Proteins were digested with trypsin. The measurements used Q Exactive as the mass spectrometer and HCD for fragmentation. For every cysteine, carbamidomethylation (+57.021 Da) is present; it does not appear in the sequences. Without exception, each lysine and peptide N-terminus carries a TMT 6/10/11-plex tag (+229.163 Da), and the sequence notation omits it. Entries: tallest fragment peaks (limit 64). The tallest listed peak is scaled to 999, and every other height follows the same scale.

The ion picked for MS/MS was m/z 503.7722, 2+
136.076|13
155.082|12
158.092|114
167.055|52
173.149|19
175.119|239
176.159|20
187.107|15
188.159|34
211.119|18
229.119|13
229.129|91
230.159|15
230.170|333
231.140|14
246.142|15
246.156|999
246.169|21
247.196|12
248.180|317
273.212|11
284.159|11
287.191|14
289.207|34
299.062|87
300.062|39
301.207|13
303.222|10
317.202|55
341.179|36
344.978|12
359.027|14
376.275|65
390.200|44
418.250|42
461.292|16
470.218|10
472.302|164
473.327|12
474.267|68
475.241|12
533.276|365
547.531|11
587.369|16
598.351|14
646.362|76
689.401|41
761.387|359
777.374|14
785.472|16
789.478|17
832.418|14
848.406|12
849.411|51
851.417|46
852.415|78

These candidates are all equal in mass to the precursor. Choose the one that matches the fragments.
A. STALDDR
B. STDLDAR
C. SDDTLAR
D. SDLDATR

Option B, STDLDAR. Number of matched b and y ions: 4 for A, 9 for B, 5 for C and 3 for D.

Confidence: high
Matched peaks: 246.156: y2, 533.276: b3, 761.387: b5, 230.170: whole tag, 175.119: y1, 158.092: y1-NH3, 229.129: y2-NH3, 646.362: b4, 474.267: y4, 317.202: b1, 418.250: b2, 289.207: a1, 832.418: b6, 229.119: internal-DL